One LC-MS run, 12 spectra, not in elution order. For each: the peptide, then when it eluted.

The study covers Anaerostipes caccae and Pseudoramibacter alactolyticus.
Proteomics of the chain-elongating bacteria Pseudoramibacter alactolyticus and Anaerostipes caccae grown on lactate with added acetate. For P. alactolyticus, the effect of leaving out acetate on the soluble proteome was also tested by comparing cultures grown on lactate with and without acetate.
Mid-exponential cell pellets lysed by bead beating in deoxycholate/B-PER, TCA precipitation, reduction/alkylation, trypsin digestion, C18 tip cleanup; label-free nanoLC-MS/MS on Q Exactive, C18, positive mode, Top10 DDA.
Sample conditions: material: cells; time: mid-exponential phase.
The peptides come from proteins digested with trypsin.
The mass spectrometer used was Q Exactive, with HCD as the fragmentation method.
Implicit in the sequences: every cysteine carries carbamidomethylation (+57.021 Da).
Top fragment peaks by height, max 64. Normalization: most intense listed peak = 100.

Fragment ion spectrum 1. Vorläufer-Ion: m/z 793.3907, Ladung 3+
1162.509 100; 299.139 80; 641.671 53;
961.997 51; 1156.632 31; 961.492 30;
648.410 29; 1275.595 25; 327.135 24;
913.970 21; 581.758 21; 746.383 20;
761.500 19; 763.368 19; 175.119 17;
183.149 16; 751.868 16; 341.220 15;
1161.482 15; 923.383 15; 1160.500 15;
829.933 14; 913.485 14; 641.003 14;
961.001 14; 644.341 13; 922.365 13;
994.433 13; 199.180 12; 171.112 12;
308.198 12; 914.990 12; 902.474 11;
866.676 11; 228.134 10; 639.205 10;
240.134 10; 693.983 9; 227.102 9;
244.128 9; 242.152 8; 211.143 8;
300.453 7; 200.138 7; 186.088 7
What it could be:
#1 YYEPPLLQVIPAACNACKDR 0.90
Identified fragments:
1162.509,y10
299.139,a2
641.671,y17^3
961.997,y17^2
648.410,internal PPLLQV
1275.595,y11
327.135,b2
581.758,y10^2
763.368,b6
175.119,y1
183.149,internal PL-28
751.868,y13^2
341.220,internal LQV
923.383,y7
308.198,internal PPL
228.134,internal QV
240.134,internal PAA
227.102,internal EP
244.128,internal KD
242.152,internal LQ
211.143,internal PL
200.138,internal QV-28
186.088,internal NA
tR = 49.8 min

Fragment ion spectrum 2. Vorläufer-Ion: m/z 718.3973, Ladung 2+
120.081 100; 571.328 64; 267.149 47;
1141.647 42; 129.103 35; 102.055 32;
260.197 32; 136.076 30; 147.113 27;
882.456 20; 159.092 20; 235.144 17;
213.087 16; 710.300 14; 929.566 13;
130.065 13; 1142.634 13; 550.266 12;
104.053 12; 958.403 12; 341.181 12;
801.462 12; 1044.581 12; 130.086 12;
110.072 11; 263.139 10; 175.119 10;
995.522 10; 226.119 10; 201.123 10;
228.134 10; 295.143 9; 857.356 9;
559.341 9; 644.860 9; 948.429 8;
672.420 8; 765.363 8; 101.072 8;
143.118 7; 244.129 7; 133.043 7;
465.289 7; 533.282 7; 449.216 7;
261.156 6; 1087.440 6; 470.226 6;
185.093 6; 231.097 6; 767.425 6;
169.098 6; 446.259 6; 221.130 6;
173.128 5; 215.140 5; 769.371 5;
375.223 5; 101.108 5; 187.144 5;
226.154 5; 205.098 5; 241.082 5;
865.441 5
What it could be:
#1 FFPDKEILADLK 0.99
Identified fragments:
120.081,immonium F
571.328,y10^2
267.149,a2
1141.647,y10
129.103,y1-18
102.055,immonium E
260.197,y2
147.113,y1
213.087,internal PD
929.566,y8
341.181,internal PDK
801.462,y7
1044.581,y9
130.086,y1-17
295.143,b2
559.341,y5
644.860,y11^2
672.420,y6
244.129,internal DK
465.289,y8^2
470.226,internal PDKE
185.093,internal PD-28
446.259,y4
375.223,y3
101.108,immonium K
tR = 45.3 min

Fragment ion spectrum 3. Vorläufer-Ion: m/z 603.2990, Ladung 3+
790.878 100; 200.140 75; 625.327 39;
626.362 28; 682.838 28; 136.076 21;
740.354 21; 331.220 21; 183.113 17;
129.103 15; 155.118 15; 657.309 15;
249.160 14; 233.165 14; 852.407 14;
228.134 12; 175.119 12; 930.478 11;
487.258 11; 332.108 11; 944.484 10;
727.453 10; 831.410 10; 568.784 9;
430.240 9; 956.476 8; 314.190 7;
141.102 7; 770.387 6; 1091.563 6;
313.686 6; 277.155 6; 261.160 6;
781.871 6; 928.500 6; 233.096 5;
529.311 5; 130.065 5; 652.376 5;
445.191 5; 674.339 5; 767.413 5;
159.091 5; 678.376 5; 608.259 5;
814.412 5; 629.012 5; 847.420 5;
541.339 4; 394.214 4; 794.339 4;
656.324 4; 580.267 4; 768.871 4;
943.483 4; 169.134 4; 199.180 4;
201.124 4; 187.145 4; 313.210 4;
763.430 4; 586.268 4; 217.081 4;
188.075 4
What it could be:
#1 NITDDLYWIGGNDRR 0.99
Identified fragments:
790.878,y13^2
200.140,a2
625.327,y10^2
682.838,y11^2
136.076,immonium Y
740.354,y12^2
331.220,y2
657.309,y6-17
249.160,internal LY-28
228.134,b2
175.119,y1
487.258,y8^2
332.108,internal TDD
568.784,y9^2
956.476,y8-17
314.190,y2-17
770.387,y7-17
277.155,internal LY
781.871,y13-18^2
445.191,internal ITDD
674.339,y6
159.091,immonium W
847.420,y14^2
394.214,y7^2
656.324,y6-18
313.210,y2-18
217.081,internal TD
tR = 44.4 min

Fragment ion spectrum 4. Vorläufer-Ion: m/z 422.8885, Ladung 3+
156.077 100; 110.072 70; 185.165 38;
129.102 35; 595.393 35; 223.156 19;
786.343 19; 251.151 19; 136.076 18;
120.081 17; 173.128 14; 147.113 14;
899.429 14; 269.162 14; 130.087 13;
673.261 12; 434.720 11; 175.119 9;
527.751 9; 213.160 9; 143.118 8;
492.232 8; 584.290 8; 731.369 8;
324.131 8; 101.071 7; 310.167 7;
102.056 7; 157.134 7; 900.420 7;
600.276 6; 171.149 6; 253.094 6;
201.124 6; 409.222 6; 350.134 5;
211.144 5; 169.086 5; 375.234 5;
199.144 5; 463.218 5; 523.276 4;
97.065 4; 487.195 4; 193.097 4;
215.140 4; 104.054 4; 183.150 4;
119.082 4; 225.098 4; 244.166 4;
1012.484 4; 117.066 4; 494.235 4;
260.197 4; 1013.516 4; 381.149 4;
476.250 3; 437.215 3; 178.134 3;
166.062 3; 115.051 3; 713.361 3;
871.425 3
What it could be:
#1 VLADHGYEIIH 0.99
Identified fragments:
156.077,y1
110.072,immonium H
185.165,a2
251.151,y2-18
136.076,immonium Y
269.162,y2
434.720,y7^2
527.751,y9^2
213.160,b2
492.232,y8^2
584.290,y10^2
731.369,y6
324.131,internal ADH
102.056,immonium E
253.094,internal DH
350.134,internal GYE
463.218,internal GYEI
487.195,internal HGYE
225.098,internal DH-28
381.149,internal ADHG
437.215,internal LADH
713.361,y6-18
tR = 24.3 min

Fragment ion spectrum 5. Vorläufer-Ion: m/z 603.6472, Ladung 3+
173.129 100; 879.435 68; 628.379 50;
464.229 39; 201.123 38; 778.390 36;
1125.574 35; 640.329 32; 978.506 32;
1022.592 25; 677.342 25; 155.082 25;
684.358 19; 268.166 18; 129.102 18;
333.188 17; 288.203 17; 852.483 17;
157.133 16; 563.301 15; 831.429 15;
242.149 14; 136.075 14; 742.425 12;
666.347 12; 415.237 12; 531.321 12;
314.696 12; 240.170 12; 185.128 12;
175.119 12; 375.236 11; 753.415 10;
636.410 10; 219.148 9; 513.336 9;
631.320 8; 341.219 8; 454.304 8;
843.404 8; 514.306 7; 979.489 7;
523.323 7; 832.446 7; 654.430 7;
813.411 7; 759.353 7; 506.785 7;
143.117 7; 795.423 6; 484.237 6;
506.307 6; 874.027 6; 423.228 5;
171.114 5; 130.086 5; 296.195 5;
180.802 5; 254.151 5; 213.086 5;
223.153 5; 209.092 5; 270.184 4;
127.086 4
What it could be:
#1 SITDPGIFVTTNVMGTR 0.99
Identified fragments:
173.129,a2
879.435,y8
464.229,y4
201.123,b2
778.390,y7
1125.574,y10
978.506,y9
677.342,y6
155.082,internal PG
684.358,b7
268.166,internal PGI
333.188,y3
563.301,y5
831.429,b8
666.347,b7-18
415.237,internal PGIF
175.119,y1
514.306,internal PGIFV
813.411,b8-18
143.117,internal GI-28
171.114,internal GI
213.086,internal DP
127.086,internal PG-28
tR = 48.2 min

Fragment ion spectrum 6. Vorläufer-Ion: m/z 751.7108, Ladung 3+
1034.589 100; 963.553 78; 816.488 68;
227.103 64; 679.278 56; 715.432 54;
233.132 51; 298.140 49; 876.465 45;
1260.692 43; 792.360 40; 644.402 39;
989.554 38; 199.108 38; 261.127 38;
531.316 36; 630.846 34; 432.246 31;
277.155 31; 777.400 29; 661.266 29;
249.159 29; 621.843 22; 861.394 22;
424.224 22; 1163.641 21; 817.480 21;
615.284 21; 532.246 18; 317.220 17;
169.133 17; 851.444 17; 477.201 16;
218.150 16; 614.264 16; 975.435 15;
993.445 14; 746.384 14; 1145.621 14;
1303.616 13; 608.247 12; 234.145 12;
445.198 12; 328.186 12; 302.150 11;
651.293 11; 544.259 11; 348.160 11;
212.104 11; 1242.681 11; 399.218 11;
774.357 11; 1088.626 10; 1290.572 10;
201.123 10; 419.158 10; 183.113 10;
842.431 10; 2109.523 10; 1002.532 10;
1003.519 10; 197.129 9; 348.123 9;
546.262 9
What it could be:
#1 M[Oxidation]LSEMAISNPEAFTALVDVAK 0.99
Identified fragments:
1034.589,y10
963.553,y9
816.488,y8
227.103,internal PE
679.278,b6
715.432,y7
233.132,a2
298.140,internal PEA
1260.692,y12
792.360,b7
644.402,y6
199.108,internal PE-28
261.127,b2
531.316,y5
630.846,y12^2
432.246,y4
661.266,b6-18
621.843,y12-18^2
861.394,b8-18
1163.641,y11
615.284,b6-64
317.220,y3
477.201,b4
218.150,y2
975.435,b9-18
993.445,b9
1145.621,y11-18
608.247,b5
328.186,internal LVD
348.160,b3
212.104,internal NP
1242.681,y12-18
774.357,b7-18
1290.572,b12
201.123,y2-17
419.158,internal SEMA
197.129,b2-64
348.123,internal SEM
tR = 61.0 min

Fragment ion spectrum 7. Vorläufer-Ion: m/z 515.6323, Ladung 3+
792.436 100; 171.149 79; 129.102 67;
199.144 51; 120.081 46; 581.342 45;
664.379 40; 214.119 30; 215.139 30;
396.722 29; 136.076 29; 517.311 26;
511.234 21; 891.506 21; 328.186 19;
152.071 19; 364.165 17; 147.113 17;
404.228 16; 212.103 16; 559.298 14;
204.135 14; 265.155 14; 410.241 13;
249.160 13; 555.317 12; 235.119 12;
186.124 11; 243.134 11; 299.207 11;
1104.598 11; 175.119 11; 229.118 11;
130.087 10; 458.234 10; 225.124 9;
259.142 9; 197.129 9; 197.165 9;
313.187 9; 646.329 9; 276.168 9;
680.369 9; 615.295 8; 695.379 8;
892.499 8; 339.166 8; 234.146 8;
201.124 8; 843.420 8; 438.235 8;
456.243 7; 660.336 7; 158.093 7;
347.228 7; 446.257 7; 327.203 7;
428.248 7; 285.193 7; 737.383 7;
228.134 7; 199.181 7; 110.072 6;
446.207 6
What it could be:
#1 VVELGGVVPNPHLSK 0.99
Identified fragments:
792.436,y7
171.149,a2
129.102,y1-18
199.144,b2
581.342,y5
214.119,internal GGV
396.722,y7^2
891.506,y8
328.186,b3
147.113,y1
559.298,internal PNPHL
410.241,internal VVPN
555.317,b6
130.087,y1-17
313.187,internal GGVV
646.329,internal PNPHLS
695.379,y6
234.146,y2
347.228,y3
446.257,y8^2
327.203,internal LGGV
228.134,internal LGG
110.072,immonium H
tR = 32.6 min

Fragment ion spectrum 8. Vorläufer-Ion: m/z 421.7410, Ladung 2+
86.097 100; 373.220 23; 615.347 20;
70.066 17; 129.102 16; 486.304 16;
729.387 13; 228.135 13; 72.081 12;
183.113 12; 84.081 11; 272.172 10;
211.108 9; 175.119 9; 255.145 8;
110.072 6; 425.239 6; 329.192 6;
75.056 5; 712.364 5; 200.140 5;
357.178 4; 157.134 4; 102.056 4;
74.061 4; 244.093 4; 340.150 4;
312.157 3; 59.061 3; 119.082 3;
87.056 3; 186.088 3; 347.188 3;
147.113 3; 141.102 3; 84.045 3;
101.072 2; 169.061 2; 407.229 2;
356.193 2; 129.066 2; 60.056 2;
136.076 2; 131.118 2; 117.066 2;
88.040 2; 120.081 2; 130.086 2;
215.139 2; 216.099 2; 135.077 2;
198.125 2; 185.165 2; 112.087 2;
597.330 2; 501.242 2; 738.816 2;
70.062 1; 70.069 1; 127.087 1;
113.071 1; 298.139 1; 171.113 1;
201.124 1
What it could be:
#1 LNEITPR 0.99
Identified fragments:
86.097,immonium L/I
373.220,y3
615.347,y5
70.066,immonium P
486.304,y4
729.387,y6
228.135,b2
272.172,y2
211.108,b2-17
175.119,y1
255.145,y2-17
712.364,y6-17
200.140,a2
357.178,b3
102.056,immonium E
74.061,immonium T
244.093,internal NE
340.150,b3-17
87.056,immonium N
84.045,immonium E-18
356.193,y3-17
215.139,internal IT
216.099,internal NE-28
112.087,immonium R-17
597.330,y5-18
tR = 17.0 min

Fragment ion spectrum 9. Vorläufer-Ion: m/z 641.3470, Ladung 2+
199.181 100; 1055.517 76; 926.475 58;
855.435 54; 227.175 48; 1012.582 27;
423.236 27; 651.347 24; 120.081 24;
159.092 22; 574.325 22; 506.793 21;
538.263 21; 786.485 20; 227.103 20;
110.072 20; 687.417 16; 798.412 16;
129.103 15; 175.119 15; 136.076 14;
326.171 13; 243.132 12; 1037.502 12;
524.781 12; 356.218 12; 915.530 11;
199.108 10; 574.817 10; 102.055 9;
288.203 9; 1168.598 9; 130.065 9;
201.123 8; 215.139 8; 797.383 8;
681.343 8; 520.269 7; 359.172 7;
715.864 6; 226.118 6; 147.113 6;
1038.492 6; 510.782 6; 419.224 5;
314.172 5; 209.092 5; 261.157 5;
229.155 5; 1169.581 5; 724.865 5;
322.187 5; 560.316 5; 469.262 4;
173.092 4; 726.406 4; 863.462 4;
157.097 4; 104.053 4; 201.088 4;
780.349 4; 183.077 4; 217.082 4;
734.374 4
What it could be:
#1 LLEAGFIDTFR 0.99
Identified fragments:
199.181,a2
1055.517,y9
926.475,y8
855.435,y7
227.175,b2
423.236,y3
651.347,y5
120.081,immonium F
538.263,y4
798.412,y6
175.119,y1
243.132,internal LE
1037.502,y9-18
356.218,b3
102.055,immonium E
1168.598,y10
215.139,internal LE-28
1038.492,y9-17
314.172,internal LEA
261.157,internal FI
322.187,y2
173.092,internal EA-28
201.088,internal EA
183.077,internal EA-18
217.082,internal DT
Another precursor seems to contribute: VGLPEVITNIAR, 2+, precursor 641.38. Ions: b2 157.097, y6 687.417, y7 786.485, y8 915.530, y9 1012.582
tR = 48.0 min

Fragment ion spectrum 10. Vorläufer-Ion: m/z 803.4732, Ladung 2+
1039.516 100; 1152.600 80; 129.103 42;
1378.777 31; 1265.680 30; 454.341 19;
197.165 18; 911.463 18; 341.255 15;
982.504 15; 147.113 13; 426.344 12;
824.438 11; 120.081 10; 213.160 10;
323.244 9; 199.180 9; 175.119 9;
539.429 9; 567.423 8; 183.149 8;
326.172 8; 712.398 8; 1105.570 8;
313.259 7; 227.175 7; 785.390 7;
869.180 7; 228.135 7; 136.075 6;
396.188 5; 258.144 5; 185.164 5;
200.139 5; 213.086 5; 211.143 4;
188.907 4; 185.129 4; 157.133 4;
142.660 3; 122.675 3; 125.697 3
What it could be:
#1 KVLIIGASTGYGLASR 0.99
Identified fragments:
1039.516,y11
1152.600,y12
1378.777,y14
1265.680,y13
454.341,b4
911.463,y9
341.255,b3
982.504,y10
426.344,a4
824.438,y8
213.160,internal VL
323.244,b3-18
199.180,internal LI-28
175.119,y1
539.429,a5
567.423,b5
313.259,a3
227.175,internal LI
136.075,immonium Y
185.164,internal VL-28
211.143,b2-17
185.129,internal LA
157.133,internal LA-28
tR = 33.7 min

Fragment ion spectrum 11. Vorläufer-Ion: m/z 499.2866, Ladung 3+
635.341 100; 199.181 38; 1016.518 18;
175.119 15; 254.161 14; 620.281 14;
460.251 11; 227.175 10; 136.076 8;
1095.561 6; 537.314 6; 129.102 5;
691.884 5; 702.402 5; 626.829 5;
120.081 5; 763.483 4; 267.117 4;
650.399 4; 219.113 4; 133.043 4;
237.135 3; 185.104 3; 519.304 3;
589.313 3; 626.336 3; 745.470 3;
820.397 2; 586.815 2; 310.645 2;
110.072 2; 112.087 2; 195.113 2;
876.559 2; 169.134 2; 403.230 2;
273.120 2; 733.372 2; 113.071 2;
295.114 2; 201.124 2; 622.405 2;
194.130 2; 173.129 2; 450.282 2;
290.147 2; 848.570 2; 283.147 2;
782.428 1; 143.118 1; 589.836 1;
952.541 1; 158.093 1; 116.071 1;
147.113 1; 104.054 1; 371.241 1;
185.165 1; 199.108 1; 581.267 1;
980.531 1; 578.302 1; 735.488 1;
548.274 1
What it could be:
#1 LLPRPVSICGIDR 0.99
Identified fragments:
635.341,y11^2
199.181,a2
1016.518,y9
175.119,y1
254.161,internal PR
620.281,y5
460.251,y4
227.175,b2
537.314,internal PRPVS
691.884,y12^2
626.829,y11-17^2
763.483,b7
650.399,internal PRPVSI
133.043,immonium C(cam)
626.336,y11-18^2
745.470,b7-18
820.397,y7
586.815,y10^2
310.645,y5^2
112.087,immonium R-17
403.230,y3
273.120,y2-17
733.372,y6
201.124,internal SI
173.129,internal SI-28
450.282,internal PRPV
290.147,y2
158.093,y1-17
578.302,y10-17^2
735.488,a7
tR = 33.0 min

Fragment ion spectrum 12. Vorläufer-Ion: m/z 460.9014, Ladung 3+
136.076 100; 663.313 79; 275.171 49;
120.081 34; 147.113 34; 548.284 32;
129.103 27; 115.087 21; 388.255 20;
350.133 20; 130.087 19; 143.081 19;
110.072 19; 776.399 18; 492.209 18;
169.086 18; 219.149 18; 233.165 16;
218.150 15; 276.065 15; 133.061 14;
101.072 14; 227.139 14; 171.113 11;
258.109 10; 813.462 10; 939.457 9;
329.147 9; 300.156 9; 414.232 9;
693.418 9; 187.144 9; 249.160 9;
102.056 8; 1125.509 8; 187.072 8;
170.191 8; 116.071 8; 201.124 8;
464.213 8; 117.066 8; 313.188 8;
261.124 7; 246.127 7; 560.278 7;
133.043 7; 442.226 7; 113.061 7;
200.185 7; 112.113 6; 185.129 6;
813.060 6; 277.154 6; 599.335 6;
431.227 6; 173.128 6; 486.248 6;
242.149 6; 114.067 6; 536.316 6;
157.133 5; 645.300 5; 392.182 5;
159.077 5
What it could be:
#1 AAIGEYLDCIGAK 0.99
Identified fragments:
136.076,immonium Y
663.313,y6
275.171,y3
147.113,y1
548.284,y5
129.103,y1-18
115.087,a2
388.255,y4
350.133,internal GEY
130.087,y1-17
143.081,b2
776.399,y7
218.150,y2
276.065,internal DC
171.113,internal IG
939.457,y8
300.156,internal IGE
414.232,a5
249.160,internal YL-28
102.056,immonium E
1125.509,y10
187.072,internal GE
201.124,y2-17
313.188,b4
133.043,immonium C(cam)
442.226,b5
185.129,internal AI
277.154,internal YL
242.149,internal AIG
157.133,internal AI-28
645.300,y6-18
392.182,internal YLD
159.077,internal GE-28
tR = 40.1 min